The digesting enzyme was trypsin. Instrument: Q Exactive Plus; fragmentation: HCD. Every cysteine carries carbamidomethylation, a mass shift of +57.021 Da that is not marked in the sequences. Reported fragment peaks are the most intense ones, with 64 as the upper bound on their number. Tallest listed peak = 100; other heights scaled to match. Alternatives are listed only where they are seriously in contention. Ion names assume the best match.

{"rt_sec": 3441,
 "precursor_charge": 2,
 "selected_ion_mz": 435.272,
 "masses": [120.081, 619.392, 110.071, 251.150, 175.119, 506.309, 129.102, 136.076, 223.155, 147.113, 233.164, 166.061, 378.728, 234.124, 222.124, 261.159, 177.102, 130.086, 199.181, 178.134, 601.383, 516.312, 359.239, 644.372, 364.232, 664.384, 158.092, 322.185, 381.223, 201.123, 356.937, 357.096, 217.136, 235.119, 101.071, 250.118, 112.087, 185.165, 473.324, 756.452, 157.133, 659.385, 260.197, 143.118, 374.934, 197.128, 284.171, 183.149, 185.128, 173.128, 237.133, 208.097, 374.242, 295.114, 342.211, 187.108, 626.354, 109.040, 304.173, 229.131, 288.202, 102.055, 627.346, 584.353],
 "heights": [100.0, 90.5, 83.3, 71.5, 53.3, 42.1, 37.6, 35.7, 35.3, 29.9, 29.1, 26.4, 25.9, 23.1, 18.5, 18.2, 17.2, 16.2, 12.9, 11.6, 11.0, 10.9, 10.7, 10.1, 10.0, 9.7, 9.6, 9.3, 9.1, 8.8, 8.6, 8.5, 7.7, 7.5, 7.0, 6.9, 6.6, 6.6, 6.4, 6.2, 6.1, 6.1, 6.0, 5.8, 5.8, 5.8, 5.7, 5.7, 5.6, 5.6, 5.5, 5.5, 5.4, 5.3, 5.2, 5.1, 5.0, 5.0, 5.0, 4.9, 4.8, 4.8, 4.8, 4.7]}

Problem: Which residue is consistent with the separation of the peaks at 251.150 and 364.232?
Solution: Here the gap is 113.082, a match for leucine or isoleucine (L/I) with its residue mass of 113.084.

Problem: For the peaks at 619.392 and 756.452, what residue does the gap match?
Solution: The gap amounts to 137.060; the matching residue is histidine (H) at residue mass 137.059.

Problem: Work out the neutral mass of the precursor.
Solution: A neutral mass of 868.529 Da follows from (m/z − 1.00728) × 2.

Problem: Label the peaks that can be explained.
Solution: imm H at 110.071, imm R-NH3 at 112.087, imm F at 120.081, LA-CO internal at 157.133, y1-NH3 at 158.092, y1 at 175.119, LA internal at 185.128, a2 at 223.155, y2-NH3 at 229.131, LF-CO internal at 233.164, b2 at 251.150, LF internal at 261.159, y3-NH3 at 342.211, y3 at 359.239, b3 at 364.232, LFL internal at 374.242, y6 2+ at 378.728, y4 at 506.309, y5 at 619.392, y6 at 756.452

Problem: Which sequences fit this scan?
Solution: LHLFLAR, 99%